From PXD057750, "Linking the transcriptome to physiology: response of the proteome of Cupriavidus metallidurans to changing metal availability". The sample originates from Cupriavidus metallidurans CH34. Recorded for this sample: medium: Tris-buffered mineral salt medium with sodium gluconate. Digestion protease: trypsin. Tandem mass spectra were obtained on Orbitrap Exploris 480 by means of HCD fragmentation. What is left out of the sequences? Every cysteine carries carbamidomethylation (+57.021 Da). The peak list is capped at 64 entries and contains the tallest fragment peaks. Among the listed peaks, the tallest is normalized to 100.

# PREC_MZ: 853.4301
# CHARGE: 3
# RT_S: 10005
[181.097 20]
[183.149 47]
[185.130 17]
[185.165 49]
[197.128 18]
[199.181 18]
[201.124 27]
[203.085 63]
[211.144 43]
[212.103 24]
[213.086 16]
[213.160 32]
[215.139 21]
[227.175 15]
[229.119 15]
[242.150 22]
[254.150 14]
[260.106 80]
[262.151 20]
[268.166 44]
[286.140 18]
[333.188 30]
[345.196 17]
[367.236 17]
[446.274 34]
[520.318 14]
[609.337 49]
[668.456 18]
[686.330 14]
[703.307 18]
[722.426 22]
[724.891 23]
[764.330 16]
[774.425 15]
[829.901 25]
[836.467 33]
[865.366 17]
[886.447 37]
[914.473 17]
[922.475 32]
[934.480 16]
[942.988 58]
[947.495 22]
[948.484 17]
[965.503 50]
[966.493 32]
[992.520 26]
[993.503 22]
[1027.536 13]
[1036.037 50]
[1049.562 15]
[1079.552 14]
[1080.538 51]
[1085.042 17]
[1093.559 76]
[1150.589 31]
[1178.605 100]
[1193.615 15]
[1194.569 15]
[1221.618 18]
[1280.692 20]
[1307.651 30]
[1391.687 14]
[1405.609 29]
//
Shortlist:
1. AMGLDSVLIITDNLDENLYLASR, carrying a sodium ion in place of a proton (+21.982 Da) at an undetermined site, probability 90%
Annotated peaks:
m/z 262.15: y2 +SR
m/z 333.19: y3 +A
m/z 446.27: y4 +L
m/z 609.34: y5 +Y
m/z 722.43: y6 +L
m/z 836.47: y7 +N
m/z 965.50: y8 +E
m/z 1080.54: y9 +D
m/z 1193.62: y10 +L
m/z 1307.65: y11 +N
m/z 829.90: y14^2+ +ITD[Cation:Na]
m/z 886.45: y15^2+ +I
m/z 942.99: y16^2+ +L
m/z 992.52: y17^2+ +V
m/z 1036.04: y18^2+ +S
m/z 1093.56: y19^2+ +D
m/z 1178.61: y21^2+ +GL
m/z 203.09: b2 +AM
m/z 260.11: b3 +G
m/z 947.50: y8-H2O
m/z 948.48: y8-NH3
m/z 934.48: y16-NH3^2+
m/z 1027.54: y18-NH3^2+
m/z 1085.04: y19-NH3^2+
m/z 185.13: internal LA
m/z 185.17: internal VL-CO
m/z 197.13: internal IT-H2O
m/z 199.18: internal LI-CO
m/z 201.12: internal LD-CO
m/z 213.16: internal VL
m/z 215.14: internal IT
m/z 227.18: internal LI
m/z 229.12: internal LD
m/z 286.14: internal GLD